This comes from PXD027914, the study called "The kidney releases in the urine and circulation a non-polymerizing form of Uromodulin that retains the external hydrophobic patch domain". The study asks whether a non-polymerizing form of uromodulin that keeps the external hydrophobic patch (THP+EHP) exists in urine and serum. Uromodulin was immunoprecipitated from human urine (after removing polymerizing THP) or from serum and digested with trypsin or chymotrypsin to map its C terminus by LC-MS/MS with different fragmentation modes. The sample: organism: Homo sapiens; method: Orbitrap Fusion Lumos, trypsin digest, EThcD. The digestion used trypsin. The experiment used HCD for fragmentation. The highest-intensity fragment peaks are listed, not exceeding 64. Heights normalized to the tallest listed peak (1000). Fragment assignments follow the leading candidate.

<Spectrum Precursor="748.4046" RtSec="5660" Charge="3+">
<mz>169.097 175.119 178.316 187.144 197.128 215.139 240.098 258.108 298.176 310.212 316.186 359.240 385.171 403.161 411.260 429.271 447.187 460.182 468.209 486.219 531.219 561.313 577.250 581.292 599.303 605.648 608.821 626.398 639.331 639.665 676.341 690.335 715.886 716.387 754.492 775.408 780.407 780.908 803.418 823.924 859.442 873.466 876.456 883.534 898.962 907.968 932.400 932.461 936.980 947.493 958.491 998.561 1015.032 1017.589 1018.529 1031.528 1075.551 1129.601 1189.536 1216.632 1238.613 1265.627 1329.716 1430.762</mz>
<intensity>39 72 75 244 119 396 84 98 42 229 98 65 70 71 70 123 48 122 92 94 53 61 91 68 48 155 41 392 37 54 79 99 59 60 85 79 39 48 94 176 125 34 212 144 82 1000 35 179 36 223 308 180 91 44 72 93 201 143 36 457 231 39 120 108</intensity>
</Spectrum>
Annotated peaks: 169.097 = internal PA | 175.119 = y1 | 187.144 = a2 | 197.128 = b2-H2O | 215.139 = b2 | 298.176 = internal TIT-H2O | 310.212 = b3-H2O | 316.186 = internal TIT | 359.240 = y3 | 385.171 = internal PASE | 411.260 = b4-H2O | 429.271 = b4 | 447.187 = internal ISMD | 486.219 = internal PASET | 599.303 = internal PASETI | 608.821 = y11 2+ | 626.398 = y6 | 639.331 = y18 3+ | 639.665 = y18 3+ M+1 | 715.886 = y13 2+ | 716.387 = y13 2+ M+1 | 754.492 = y7 | 780.407 = y14 2+ | 780.908 = y14 2+ M+1 | 823.924 = y15 2+ | 859.442 = y16 2+ | 883.534 = y8 | 898.962 = y17-H2O 2+ | 907.968 = y17 2+ | 958.491 = y18 2+ | 998.561 = y9 | 1015.032 = y19 2+ | 1129.601 = y10 | 1216.632 = y11 | 1329.716 = y12 | 1430.762 = y13
Call: LTITPASETISMDEKPAVALR (confident)
Modified residues: none; Theoretical neutral mass: 2242.1879 Da; Error: +1.8 ppm; Backbone bonds with an ion: 16 of 20; Measured neutral mass: 2242.192 Da; Residues the ladder does not order: L1-T2, P16-V18, A19-L20